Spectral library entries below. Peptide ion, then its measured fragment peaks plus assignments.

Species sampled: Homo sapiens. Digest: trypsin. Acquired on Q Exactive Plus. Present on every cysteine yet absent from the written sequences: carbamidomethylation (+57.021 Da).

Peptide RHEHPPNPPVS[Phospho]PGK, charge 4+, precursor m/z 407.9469
```text
(120.081 : 13.77)
(129.102 : 30.03) <y1-H2O>
(130.084 : 12.02) <y1-NH3>
(131.080 : 5.99)
(136.075 : 13.16)
(139.086 : 5.76)
(147.112 : 24.84) <y1>
(155.083 : 6.10)
(157.090 : 21.09)
(159.081 : 7.14)
(167.082 : 8.50)
(171.076 : 17.26)
(175.118 : 19.80)
(187.144 : 17.87)
(204.134 : 5.11) <y2>
(212.102 : 7.78)
(214.096 : 5.84)
(219.079 : 26.61)
(224.102 : 8.65)
(226.154 : 6.91)
(235.118 : 7.78)
(242.798 : 6.90)
(244.165 : 31.01)
(247.074 : 19.86)
(251.150 : 5.49)
(264.133 : 6.95)
(269.160 : 15.28)
(272.171 : 12.85)
(280.644 : 23.49)
(294.166 : 6.05) <b2>
(301.186 : 10.91) <y3>
(307.486 : 15.01)
(309.154 : 25.27) <int PPN>
(315.174 : 13.01)
(329.164 : 9.42) <b5 2+>
(332.193 : 10.53) <y7-H3PO4 2+>
(358.225 : 8.57)
(363.200 : 14.34)
(370.208 : 16.33) <y4-H3PO4>
(375.233 : 8.56)
(385.254 : 9.87)
(395.219 : 7.32)
(395.683 : 6.52)
(398.201 : 8.51)
(412.202 : 18.03)
(420.713 : 17.63)
(423.208 : 9.70) <b3>
(429.190 : 10.03)
(434.711 : 100.00) <b7 2+>
(444.209 : 9.56)
(470.259 : 28.76)
(483.238 : 8.94) <b8 2+>
(486.301 : 6.99)
(511.202 : 7.89)
(513.314 : 9.74)
(532.272 : 12.96) <a4>
(557.334 : 8.29)
(560.265 : 59.72) <b4>
(566.329 : 23.05) <y6-H3PO4>
(569.331 : 12.50)
(583.229 : 7.30)
(657.317 : 8.82) <b5>
(676.298 : 7.90)
(714.323 : 33.11)
```
Confidence in the match: 0.99

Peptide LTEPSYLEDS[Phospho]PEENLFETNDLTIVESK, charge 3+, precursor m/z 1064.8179
```text
(120.081 : 62.94) <F immonium>
(129.102 : 18.58) <y1-H2O>
(130.085 : 8.31) <y1-NH3>
(134.128 : 7.60)
(136.075 : 12.92) <Y immonium>
(141.282 : 6.65)
(147.112 : 15.71) <y1>
(152.057 : 11.66)
(167.081 : 13.94) <int PS-H2O>
(174.165 : 7.03)
(183.514 : 6.80)
(185.092 : 9.55) <int PS>
(187.144 : 10.47) <a2>
(197.128 : 67.87) <b2-H2O>
(200.139 : 16.42)
(201.120 : 5.15)
(213.087 : 13.83)
(215.138 : 19.85) <b2>
(227.103 : 15.91) <int EP>
(229.119 : 10.28) <int DL>
(234.144 : 78.56) <y2>
(240.132 : 7.68)
(259.092 : 8.80) <int EE>
(277.117 : 32.30) <int FE>
(326.169 : 38.96) <b3-H2O>
(330.144 : 14.56) <int PSY-H2O>
(345.175 : 73.54) <y3-H2O>
(348.155 : 31.37) <int PSY>
(363.187 : 59.33) <y3>
(413.241 : 10.49)
(431.194 : 9.36)
(442.153 : 11.00)
(459.187 : 11.68)
(462.255 : 100.00) <y4>
(539.206 : 10.12)
(572.273 : 11.54)
(575.337 : 47.46) <y5>
(590.286 : 12.57)
(656.298 : 12.19)
(673.317 : 35.40) <b6-H2O>
(676.384 : 79.10) <y6>
(691.321 : 15.84) <b6>
(727.787 : 10.41)
(765.951 : 11.24)
(786.400 : 40.19) <b7-H2O>
(789.467 : 43.21) <y7>
(804.408 : 16.49) <b7>
(881.256 : 15.80)
(904.497 : 19.38) <y8>
(1018.534 : 53.52) <y9>
(1119.580 : 95.70) <y10>
(1248.629 : 86.62) <y11>
(1395.708 : 92.29) <y12>
```
Confidence in the match: 0.98

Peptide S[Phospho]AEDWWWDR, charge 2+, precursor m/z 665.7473
```text
(120.081 : 22.23)
(129.091 : 12.77)
(136.062 : 65.09)
(141.066 : 7.99) <b2-H3PO4>
(152.056 : 100.00)
(159.092 : 26.56) <W immonium>
(175.119 : 41.63) <y1>
(224.103 : 6.15)
(227.102 : 6.57)
(252.097 : 9.00)
(270.107 : 73.34) <b3-H3PO4>
(290.146 : 11.80) <y2>
(294.361 : 5.14)
(330.060 : 8.42)
(385.134 : 30.52) <b4-H3PO4>
(388.248 : 5.17)
(476.224 : 40.67) <y3>
(662.303 : 81.35) <y4>
(848.383 : 47.97) <y5>
(963.409 : 64.70) <y6>
```
Confidence in the match: 0.99

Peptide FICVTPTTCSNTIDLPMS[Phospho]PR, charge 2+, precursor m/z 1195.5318
```text
(120.080 : 22.62) <F immonium>
(133.043 : 34.96) <C(cam) immonium>
(169.097 : 3.04)
(171.112 : 2.99) <int TP-CO>
(175.119 : 8.67) <y1>
(199.107 : 5.42) <int TP>
(201.123 : 7.15) <int VT>
(215.084 : 1.94)
(232.111 : 25.85) <int CV-CO>
(233.164 : 32.71) <a2>
(249.123 : 5.32)
(260.105 : 27.66) <int CV>
(261.159 : 30.71) <b2>
(272.171 : 75.83) <y2>
(274.122 : 6.14) <int IC>
(282.146 : 8.31)
(317.183 : 3.48)
(330.180 : 39.89)
(341.191 : 8.65) <y3-H3PO4>
(343.142 : 31.79) <int CVT-H2O>
(361.153 : 45.61) <int CVT>
(373.190 : 4.59) <int ICV>
(393.193 : 3.89) <a3>
(399.203 : 2.83)
(401.185 : 4.15)
(403.177 : 3.52) <b3-H2O>
(407.174 : 4.37)
(417.210 : 3.32)
(421.189 : 77.44) <b3>
(429.252 : 14.45)
(431.227 : 4.35)
(439.167 : 6.32) <y3>
(456.225 : 4.86)
(472.232 : 6.01) <y4-H3PO4>
(477.216 : 5.27)
(490.211 : 11.29)
(492.263 : 4.61) <a4>
(500.229 : 3.93)
(520.260 : 8.98) <b4>
(569.285 : 100.00) <y5-H3PO4>
(587.294 : 5.64)
(593.311 : 5.54) <a5>
(621.304 : 12.30) <b5>
(664.358 : 4.38)
(667.261 : 58.11) <y5>
(682.369 : 57.76) <y6-H3PO4>
(744.295 : 7.62)
(780.344 : 26.93) <y6>
(797.395 : 32.54) <y7-H3PO4>
(836.396 : 10.72) <y15-H3PO4 2+>
(895.371 : 15.70) <y7>
(910.485 : 10.28) <y8-H3PO4>
(1011.523 : 7.75) <y9-H3PO4>
(1212.595 : 15.73) <y11-H3PO4>
(1372.640 : 11.66) <y12-H3PO4>
(1473.669 : 10.35) <y13-H3PO4>
(1653.763 : 12.18)
(1671.774 : 67.53) <y15-H3PO4>
(1769.764 : 17.36) <y15>
(1772.833 : 15.37) <y16-H3PO4>
```
Confidence in the match: 0.99